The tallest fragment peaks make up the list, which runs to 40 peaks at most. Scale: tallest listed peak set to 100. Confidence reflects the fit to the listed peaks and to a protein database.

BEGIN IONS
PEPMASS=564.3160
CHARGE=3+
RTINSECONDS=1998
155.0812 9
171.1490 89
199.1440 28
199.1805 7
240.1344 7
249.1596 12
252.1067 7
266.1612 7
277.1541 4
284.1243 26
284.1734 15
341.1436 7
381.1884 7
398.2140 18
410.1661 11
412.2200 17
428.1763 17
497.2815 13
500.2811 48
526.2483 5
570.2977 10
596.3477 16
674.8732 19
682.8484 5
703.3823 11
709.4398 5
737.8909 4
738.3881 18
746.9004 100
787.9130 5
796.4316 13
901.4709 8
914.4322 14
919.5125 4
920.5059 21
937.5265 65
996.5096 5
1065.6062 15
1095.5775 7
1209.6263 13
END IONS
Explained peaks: internal GP at 155.0812, a2 at 171.1490, b2 at 199.1440, internal NH at 252.1067, y2-H2O at 266.1612, internal PGE at 284.1243, y2 at 284.1734, internal GPGE at 341.1436, y3-NH3 at 381.1884, y3 at 398.2140, internal PGEK at 412.2200, y5 at 596.3477, y12²⁺ at 674.8732, y13²⁺ at 703.3823, y6 at 709.4398, y14-H2O²⁺ at 737.8909, y14-NH3²⁺ at 738.3881, y14²⁺ at 746.9004, y15-NH3²⁺ at 787.9130, y15²⁺ at 796.4316, y8-NH3 at 920.5059, y8 at 937.5265, y9 at 1065.6062, b11 at 1095.5775
Likeliest peptide: VVSGPGEKPMIVVNHK
Estimated probability: 0.99
Modifications: none; Monoisotopic mass: 1689.9236 Da; Error: +1.5 ppm; Bonds covered: 10 of 15; Neutral mass: 1689.926 Da

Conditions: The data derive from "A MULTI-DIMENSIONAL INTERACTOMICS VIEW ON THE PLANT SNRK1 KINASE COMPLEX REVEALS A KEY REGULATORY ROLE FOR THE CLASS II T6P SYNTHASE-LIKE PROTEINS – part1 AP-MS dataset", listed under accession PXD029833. Sample from Arabidopsis thaliana. Digestion was done with trypsin.